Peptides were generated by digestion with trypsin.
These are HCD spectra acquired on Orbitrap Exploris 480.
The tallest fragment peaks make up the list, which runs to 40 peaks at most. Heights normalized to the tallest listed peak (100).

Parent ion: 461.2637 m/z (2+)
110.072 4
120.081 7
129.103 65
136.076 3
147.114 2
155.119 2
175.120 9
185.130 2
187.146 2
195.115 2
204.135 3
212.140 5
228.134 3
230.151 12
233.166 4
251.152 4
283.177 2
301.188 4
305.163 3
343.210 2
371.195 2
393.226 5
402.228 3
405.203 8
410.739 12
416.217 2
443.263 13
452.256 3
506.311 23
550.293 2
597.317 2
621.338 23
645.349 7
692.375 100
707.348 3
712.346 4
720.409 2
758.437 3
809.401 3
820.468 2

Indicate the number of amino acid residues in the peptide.
8 residues in total.

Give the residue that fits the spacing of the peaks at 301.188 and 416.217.
Gap 115.029: aspartate (D), residue mass 115.027.

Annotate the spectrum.
692.375 is y6 | 621.338 is y5 | 506.311 is y4 | 230.151 is b2 | 410.739 is y7^2 | 175.120 is y1 | 120.081 is imm. F | 393.226 is y3 | 212.140 is b2-H2O | 301.188 is b3 | 402.228 is y7-NH3^2 | 452.256 is precursor-H2O^2 | 305.163 is y2-NH3 | 283.177 is b3-H2O | 820.468 is y7 | 185.130 is int LA | 416.217 is b4 | 371.195 is int ADLA

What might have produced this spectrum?
TKADLAFR (99%)

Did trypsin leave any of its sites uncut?
Yes: after K2 (1 in all).

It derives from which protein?
Histidinol-phosphate aminotransferase (hisC, Q72DA0, Nitratidesulfovibrio vulgaris), residues 62 to 69.

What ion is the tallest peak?
m/z 692.375 is due to y6, that is, the last 6 residues (ADLAFR), charge 1+.

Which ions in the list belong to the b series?
b2, b3 and b4.